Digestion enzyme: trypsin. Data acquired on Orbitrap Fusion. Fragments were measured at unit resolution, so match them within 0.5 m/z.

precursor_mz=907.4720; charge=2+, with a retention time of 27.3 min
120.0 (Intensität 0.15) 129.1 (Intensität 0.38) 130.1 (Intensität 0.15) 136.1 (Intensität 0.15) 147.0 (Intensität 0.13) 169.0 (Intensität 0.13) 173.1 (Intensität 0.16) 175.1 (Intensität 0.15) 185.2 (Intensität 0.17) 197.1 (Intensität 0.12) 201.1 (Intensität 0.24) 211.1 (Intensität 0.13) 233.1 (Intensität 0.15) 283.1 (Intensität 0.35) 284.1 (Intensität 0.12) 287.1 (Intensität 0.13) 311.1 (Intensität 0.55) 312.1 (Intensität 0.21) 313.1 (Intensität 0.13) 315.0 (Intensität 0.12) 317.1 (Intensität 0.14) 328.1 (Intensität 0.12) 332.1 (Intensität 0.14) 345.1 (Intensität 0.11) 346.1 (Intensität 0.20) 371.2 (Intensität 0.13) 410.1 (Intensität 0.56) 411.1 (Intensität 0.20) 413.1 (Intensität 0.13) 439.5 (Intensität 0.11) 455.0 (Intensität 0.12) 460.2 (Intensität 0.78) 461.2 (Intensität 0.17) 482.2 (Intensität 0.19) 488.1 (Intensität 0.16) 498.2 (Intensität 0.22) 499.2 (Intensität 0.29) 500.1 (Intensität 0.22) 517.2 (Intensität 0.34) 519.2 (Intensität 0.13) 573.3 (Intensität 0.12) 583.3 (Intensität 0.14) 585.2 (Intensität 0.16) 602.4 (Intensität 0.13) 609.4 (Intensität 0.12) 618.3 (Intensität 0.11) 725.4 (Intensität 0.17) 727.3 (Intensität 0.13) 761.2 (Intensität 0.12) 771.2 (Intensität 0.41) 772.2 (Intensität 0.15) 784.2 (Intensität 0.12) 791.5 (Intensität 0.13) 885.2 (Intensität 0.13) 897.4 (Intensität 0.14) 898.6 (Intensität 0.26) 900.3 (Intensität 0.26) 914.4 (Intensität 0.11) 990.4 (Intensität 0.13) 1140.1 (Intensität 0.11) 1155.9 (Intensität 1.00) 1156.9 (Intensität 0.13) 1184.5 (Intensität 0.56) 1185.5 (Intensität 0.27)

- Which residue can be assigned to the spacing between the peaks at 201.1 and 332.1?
  Between the peaks lies a gap of 131.0, matching methionine (M), for which the residue mass is 131.0.

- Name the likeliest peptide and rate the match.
  SLMNAIGQVEPTLPSEK
Confidence: very high

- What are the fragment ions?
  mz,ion
460.2,y4
1184.5,y11
771.2,y7
129.1,y1-H2O
517.2,b5
499.2,b5-H2O
1185.5,y11 isotope
898.6,p-H2O++
900.3,y8
201.1,b2
346.1,y3-NH3
461.2,y4 isotope
173.1,a2
772.2,y7 isotope
897.4,b9-NH3
332.1,b3
147.0,y1
573.3,y5
914.4,b9
345.1,y3-H2O

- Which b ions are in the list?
  b2, b3, b5 and b9.

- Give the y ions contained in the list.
  y1, y4, y5, y7, y8 and y11.

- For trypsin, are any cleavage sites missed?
  Count: 0.

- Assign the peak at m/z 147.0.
  The ion observed at m/z 147.0 is y1. It represents the last residue (K), charge 1+.